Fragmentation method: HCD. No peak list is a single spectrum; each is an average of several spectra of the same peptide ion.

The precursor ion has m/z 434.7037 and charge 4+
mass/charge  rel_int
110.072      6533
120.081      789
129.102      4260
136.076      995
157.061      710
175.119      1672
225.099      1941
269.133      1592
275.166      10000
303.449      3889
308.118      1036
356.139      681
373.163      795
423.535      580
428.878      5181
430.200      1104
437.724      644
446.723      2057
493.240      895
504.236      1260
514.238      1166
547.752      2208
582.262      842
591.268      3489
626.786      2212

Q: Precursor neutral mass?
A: 1734.786 Da = 4 × (m/z − 1.00728).

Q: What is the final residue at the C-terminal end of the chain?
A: Arginine (R)

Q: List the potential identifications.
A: HSMKASSDNNDFRAR, almost certain

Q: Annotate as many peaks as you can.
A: 275.166 y4++, 110.072 Imm-H, 591.268 y10++, 626.786 y11++, 547.752 y9++, 446.723 y7++, 225.099 b2, 175.119 y1, 269.133 b5-H2O++, 504.236 y8++, 430.200 prec-H2O++++, 582.262 y10-H2O++, 120.081 Imm-F, 356.139 b3

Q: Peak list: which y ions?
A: y1, y4, y7, y8, y9, y10 and y11.

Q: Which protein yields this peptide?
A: Antigen 43 (flu, P39180), residues 849 to 863.

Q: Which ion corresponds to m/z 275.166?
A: You are looking at y4++ at m/z 275.166, which corresponds to the last 4 residues (FRAR), charge 2+.